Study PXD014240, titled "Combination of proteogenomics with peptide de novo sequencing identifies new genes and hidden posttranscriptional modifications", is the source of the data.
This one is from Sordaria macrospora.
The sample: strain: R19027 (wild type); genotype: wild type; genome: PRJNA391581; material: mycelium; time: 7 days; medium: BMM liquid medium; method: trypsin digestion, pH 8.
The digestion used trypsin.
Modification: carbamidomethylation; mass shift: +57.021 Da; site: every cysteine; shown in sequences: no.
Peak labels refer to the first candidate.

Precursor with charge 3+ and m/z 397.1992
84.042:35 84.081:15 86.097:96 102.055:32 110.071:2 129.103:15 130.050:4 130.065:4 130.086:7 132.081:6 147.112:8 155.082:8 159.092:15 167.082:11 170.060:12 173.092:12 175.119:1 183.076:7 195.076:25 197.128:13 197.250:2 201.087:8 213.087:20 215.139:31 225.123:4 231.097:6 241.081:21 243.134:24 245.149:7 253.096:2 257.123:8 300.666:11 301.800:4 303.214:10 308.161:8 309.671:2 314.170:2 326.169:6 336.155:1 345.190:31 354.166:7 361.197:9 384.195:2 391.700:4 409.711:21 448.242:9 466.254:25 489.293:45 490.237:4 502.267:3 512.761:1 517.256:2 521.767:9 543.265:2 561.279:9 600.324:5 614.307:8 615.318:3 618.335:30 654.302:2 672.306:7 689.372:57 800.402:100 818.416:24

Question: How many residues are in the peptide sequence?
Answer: 9 amino acid residues.

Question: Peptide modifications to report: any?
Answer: No modifications to list.

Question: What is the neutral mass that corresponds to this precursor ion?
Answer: The value is 1188.576 Da, the product of (m/z − 1.00728) and 3.

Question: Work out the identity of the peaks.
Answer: 147.112 [y1+], 303.214 [y2+], 489.293 [y3+], 245.149 [y3++], 618.335 [y4+], 309.671 [y4++], 689.372 [y5+], 345.190 [y5++], 818.416 [y6+], 409.711 [y6++], 466.254 [y7++], 129.103 [y1-H2O+], 130.086 [y1-NH3+], 600.324 [y4-H2O+], 300.666 [y4-H2O++], 800.402 [y6-H2O+], 521.767 [y8-H2O++], 241.081 [b2-H2O+], 354.166 [b3-H2O+], 102.055 [a1+], 231.097 [a2+], 173.092 [int EA-CO], 183.076 [int EA-H2O], 201.087 [int EA], 215.139 [int EL-CO], 225.123 [int EL-H2O], 243.134 [int EL], 314.170 [int LEA], 543.265 [int AEWR], 84.081 [immonium K-NH3], 86.097 [immonium L/I], 159.092 [immonium W]

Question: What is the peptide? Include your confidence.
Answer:
  EELEAEWRK [99%]

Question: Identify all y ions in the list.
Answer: y1, y2, y3, y4, y5, y6 and y7.